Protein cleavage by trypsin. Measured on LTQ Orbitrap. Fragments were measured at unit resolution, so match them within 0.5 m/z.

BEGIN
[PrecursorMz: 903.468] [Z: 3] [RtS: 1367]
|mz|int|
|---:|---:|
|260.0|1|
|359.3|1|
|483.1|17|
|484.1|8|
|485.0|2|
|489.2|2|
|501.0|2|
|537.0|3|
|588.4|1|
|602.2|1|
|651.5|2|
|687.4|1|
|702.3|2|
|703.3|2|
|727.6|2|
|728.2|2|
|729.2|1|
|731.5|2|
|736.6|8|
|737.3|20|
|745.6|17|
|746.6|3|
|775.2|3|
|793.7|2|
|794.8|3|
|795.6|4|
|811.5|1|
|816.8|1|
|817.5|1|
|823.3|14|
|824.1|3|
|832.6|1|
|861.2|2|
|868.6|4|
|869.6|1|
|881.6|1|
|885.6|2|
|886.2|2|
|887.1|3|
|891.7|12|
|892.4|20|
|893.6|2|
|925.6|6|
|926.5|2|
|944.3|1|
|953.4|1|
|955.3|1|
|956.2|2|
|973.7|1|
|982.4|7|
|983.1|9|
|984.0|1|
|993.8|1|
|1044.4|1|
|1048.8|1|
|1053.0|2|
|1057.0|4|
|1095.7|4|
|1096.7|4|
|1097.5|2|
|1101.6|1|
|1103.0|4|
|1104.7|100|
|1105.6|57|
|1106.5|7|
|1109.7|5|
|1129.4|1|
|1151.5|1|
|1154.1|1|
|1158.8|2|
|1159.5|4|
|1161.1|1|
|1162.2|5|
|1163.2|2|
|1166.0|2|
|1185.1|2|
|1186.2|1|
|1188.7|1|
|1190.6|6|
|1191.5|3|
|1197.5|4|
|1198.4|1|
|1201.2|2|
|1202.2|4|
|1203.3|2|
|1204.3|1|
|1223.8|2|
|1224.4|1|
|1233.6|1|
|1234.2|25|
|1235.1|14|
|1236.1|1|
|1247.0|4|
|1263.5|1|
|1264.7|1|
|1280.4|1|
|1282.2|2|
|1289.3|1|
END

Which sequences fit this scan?
QLSGDPFNNFVSTNDKGSIVQVTIK [firm]

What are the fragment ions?
483.1  b5-H2O
537.0  y10²⁺
745.6  y14²⁺
823.3  y23³⁺
868.6  y16²⁺
925.6  y17²⁺
1104.7  y20²⁺
1162.2  y21²⁺
1190.6  y22²⁺
1234.2  y23²⁺

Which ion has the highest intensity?
Peak at m/z 1104.7, assigned y20²⁺: the last 20 residues (PFNNFVSTNDKGSIVQVTIK), charge 2+.

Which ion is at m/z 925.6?
Ion: y17²⁺. m/z: 925.6. Corresponds to the last 17 residues (NFVSTNDKGSIVQVTIK), charge 2+.

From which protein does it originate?
30S ribosomal protein S1 (rpsA, A0A1C0XIZ7, Ralstonia pickettii), residues 438 to 462.

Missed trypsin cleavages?
1, after K16.